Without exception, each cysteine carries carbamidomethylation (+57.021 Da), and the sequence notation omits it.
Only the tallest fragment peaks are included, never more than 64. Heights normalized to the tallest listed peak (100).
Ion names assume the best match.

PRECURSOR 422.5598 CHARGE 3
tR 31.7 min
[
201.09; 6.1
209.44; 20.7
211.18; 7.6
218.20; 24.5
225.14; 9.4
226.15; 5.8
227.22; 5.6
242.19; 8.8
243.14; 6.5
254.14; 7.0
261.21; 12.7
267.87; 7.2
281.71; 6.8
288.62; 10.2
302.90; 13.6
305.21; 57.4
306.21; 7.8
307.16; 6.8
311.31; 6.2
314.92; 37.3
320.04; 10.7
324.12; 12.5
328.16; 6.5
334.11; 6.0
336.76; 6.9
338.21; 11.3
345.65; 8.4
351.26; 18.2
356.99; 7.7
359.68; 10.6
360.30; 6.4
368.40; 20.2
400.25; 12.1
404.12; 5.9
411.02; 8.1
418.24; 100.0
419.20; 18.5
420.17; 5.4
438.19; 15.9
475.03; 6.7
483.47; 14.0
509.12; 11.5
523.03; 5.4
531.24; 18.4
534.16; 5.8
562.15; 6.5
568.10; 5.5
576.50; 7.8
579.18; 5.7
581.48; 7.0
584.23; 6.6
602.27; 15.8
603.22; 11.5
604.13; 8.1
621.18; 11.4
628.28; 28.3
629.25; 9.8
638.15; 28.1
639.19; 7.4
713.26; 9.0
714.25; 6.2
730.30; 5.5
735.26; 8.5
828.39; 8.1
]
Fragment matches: 218.20 is y2, 305.21 is y3, 314.92 is y6++, 320.04 is b5++, 368.40 is b6++, 400.25 is y4-H2O, 418.24 is y4, 419.20 is y4 iso1, 438.19 is b3, 483.47 is y9++, 509.12 is b4, 531.24 is y5, 576.50 is y10++, 628.28 is y6, 629.25 is y6 iso1, 638.15 is b5, 639.19 is b5 iso1, 735.26 is b6, 828.39 is y8
Top candidate: NWHAEPILSAK (confidence 99%)
Modified residues: none
Molecular formula: C58H88N16O16
Calculated mass: 1264.6564 Da
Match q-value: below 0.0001
Organism: Bacillus subtilis
Measured neutral mass: 1264.658 Da
Stretches of unproven order: A10-K11

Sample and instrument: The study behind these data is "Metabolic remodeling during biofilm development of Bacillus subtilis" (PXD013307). Organism(s): Bacillus subtilis subsp. subtilis NCIB 3610 = ATCC 6051 = DSM 10. Conditions of this sample: strain: NCIB 3610; material: pellicle biofilm cells; time: 28 h. Digestion of the proteins employed trypsin. These are HCD spectra. Low-resolution MS/MS; allow 0.5 m/z on fragment masses.